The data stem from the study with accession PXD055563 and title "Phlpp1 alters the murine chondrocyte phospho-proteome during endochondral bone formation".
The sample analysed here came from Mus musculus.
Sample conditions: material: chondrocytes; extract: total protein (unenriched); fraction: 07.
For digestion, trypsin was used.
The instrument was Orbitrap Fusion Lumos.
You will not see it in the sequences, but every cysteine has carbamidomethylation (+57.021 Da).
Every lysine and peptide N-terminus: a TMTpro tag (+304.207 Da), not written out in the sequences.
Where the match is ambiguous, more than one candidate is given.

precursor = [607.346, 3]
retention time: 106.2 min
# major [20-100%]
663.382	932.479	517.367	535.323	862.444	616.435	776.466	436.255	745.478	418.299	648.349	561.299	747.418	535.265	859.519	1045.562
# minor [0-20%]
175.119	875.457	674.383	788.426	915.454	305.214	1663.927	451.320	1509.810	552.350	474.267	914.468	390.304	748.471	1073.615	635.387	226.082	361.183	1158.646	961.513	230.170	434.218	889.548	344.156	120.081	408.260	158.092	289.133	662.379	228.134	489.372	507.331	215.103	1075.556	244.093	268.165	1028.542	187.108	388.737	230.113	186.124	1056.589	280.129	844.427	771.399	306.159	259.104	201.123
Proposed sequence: LVVENVDVLTQMR (confidence 99%)
Modified residues: only the fixed ones
Elemental formula: C73[13C]7H139N19[15N]2O24S
Cleavages seen: 12 of 12
Protein: Nck-associated protein 1 (Nckap1, P28660)
Protein positions: 869-881
Neutral mass: 1819.016 Da
Order not shown by the fragments: none
Identified fragments: [(158.09, "y1-NH3"), (175.12, "y1"), (187.11, "internal VD-CO"), (215.10, "internal VD"), (226.08, "internal EN-H2O"), (230.11, "internal TQ"), (244.09, "internal EN"), (289.13, "y2-NH3"), (305.21, "whole tag"), (306.16, "y2"), (390.30, "a1"), (418.30, "b1"), (434.22, "y3"), (489.37, "a2"), (517.37, "b2"), (535.27, "y4"), (616.44, "b3"), (648.35, "y5"), (745.48, "b4"), (747.42, "y6"), (844.43, "y7-H2O"), (859.52, "b5"), (862.44, "y7"), (961.51, "y8"), (1056.59, "b7-NH3"), (1073.62, "b7"), (1075.56, "y9")]